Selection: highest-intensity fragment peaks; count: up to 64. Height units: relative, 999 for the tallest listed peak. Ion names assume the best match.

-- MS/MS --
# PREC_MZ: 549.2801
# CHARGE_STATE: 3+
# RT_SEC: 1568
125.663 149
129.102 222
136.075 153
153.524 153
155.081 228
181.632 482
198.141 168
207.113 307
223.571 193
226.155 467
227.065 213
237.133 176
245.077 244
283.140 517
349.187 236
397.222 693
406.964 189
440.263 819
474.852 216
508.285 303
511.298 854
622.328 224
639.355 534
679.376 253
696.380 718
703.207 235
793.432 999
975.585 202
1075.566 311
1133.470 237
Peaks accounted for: 440.263 is y4; 511.298 is y5; 639.355 is y6; 696.380 is y7; 793.432 is y8; 397.222 is y8^2; 1075.566 is y11; 245.077 is b2; 622.328 is y6-17; 227.065 is b2-18; 155.081 is internal PG; 226.155 is internal PK; 283.140 is internal PGQ; 508.285 is internal PKPGQ
Interpretation: EDTPKPGQPGQAPRPA
Conf.: probable, 90%
Modified residues: none | Chemical formula: C70H112N22O24 | Error: -2.1 ppm | Bond coverage: 7 of 15 | Order not shown by the fragments: E1-D2, T3-K5, P6-Q8, P13-A16

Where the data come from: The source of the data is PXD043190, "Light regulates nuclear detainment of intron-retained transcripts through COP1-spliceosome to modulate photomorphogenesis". The sample was sourced from Arabidopsis thaliana. Sample details: genotype: DCS1 overexpression (YFP tag); treatment: immunoprecipitation bait DCS1 (YFP tag). The protein sample was treated with trypsin for digestion. Instrument used: Orbitrap Fusion. Fragmentation used: HCD.